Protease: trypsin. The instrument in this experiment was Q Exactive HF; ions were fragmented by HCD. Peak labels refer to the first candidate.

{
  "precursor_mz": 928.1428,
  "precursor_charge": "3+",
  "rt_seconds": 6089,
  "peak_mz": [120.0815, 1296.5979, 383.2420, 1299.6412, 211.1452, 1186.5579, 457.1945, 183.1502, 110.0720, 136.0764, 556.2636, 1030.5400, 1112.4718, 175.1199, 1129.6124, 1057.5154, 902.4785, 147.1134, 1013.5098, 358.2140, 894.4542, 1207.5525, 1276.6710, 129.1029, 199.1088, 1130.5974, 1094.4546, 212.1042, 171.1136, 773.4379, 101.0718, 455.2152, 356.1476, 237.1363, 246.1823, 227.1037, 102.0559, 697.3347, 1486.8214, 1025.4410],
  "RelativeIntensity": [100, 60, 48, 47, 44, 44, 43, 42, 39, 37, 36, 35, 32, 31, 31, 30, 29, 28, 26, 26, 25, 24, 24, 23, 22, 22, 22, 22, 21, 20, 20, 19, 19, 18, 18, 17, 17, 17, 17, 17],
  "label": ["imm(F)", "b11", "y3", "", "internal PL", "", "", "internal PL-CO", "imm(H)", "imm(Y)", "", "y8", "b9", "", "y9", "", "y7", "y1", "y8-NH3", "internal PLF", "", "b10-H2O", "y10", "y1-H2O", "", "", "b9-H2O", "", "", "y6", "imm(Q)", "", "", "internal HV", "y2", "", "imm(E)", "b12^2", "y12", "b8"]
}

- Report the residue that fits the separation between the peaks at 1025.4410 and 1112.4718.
  The observed gap, 87.0308, agrees with the residue mass of serine (S), 87.0320.

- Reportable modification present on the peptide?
  No, none to report.

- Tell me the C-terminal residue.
  The residue is lysine (K).

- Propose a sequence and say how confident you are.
  SDLFFHDYSIAPLFVQENYIHVK (near certain, 99%)

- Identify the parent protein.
  Replication factor C subunit 1 (RFC1, P35251), residues 871 to 893.

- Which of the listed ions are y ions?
  y1, y2, y3, y6, y7, y8, y9, y10 and y12.